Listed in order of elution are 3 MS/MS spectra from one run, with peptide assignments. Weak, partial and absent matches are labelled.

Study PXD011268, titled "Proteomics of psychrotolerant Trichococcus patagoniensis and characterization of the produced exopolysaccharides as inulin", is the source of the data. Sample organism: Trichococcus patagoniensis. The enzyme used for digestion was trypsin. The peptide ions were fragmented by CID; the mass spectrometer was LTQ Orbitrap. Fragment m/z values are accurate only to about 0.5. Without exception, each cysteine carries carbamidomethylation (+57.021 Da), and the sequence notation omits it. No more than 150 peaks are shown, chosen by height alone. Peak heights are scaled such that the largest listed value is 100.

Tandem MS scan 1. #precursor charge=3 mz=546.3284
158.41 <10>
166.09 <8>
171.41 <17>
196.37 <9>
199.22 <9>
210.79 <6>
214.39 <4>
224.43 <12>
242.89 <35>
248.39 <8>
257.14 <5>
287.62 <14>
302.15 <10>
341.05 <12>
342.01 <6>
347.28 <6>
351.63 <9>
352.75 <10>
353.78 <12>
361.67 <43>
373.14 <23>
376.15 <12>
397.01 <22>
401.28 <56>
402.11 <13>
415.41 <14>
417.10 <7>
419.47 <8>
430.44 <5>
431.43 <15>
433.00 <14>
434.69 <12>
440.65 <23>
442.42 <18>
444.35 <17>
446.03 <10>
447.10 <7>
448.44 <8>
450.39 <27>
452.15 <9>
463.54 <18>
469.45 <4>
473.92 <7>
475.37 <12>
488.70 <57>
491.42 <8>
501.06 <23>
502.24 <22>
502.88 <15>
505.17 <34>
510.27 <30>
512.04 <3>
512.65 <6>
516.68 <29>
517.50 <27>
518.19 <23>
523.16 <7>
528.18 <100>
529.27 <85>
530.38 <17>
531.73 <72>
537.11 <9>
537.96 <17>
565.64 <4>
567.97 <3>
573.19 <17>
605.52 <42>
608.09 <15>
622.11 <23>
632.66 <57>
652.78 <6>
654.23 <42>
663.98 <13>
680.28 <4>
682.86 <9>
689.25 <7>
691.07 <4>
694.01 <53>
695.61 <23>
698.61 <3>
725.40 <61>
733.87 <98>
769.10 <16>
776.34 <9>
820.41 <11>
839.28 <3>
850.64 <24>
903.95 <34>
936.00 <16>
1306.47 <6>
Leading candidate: unassigned
Observed mass: 1635.963 Da

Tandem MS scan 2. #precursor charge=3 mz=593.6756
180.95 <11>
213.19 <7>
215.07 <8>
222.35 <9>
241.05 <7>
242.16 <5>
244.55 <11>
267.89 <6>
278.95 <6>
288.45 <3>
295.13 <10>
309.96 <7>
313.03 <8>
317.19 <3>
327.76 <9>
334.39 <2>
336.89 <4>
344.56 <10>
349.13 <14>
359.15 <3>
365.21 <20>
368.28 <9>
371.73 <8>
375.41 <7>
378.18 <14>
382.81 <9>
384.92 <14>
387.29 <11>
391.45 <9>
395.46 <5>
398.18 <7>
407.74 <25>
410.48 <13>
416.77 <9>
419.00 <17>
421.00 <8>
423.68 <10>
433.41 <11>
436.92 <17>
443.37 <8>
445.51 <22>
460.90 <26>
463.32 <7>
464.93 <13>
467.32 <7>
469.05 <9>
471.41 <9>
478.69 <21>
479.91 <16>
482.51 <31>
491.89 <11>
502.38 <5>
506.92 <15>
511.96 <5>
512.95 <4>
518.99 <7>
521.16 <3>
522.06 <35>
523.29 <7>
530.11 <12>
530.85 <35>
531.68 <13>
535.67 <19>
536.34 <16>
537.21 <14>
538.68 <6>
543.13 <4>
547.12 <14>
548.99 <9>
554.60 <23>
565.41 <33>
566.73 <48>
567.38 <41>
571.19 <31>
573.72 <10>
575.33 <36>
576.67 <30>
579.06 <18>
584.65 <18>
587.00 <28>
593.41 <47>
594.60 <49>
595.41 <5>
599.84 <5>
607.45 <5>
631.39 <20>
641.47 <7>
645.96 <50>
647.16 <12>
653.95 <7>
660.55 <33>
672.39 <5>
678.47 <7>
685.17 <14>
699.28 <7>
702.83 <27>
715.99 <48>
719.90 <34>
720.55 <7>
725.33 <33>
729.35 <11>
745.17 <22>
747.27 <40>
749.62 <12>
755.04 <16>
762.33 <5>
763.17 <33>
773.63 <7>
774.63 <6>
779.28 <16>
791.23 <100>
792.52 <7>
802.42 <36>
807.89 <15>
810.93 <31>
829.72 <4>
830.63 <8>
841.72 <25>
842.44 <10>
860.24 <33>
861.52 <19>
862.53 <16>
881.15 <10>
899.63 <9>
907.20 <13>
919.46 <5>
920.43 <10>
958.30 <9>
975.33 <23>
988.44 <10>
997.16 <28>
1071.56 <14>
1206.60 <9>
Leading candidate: SATDRDTLKALTVLFK
How sure: 0.60
Also possible: nothing close
Observed mass: 1778.005 Da
Peaks accounted for: 791.23 -> y7, 919.46 -> y8, 567.38 -> y10²⁺, 702.83 -> y12²⁺, 810.93 -> y14²⁺, 530.85 -> b5, 645.96 -> b6, 747.27 -> b7, 860.24 -> b8, 988.44 -> b9, 530.11 -> b10²⁺, 531.68 -> b5 M+1, 647.16 -> b6 M+1

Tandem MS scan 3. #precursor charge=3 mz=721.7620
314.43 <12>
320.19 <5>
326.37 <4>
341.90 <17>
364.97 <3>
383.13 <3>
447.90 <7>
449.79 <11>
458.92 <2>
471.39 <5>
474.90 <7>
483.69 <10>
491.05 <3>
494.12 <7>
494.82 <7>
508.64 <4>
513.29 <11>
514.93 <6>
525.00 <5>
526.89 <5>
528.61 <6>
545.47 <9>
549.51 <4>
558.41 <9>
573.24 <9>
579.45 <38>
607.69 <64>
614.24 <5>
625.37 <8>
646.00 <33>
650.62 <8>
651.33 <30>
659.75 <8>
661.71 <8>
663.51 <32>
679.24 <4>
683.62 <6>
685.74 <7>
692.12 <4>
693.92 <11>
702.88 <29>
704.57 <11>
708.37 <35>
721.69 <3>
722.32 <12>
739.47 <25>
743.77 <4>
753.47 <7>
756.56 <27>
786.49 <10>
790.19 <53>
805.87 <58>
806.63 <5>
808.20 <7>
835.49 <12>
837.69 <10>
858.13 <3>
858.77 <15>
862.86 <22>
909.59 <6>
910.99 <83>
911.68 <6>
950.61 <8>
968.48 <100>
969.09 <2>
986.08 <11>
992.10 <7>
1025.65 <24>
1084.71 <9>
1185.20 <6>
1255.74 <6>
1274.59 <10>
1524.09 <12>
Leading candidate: none found
Observed mass: 2162.264 Da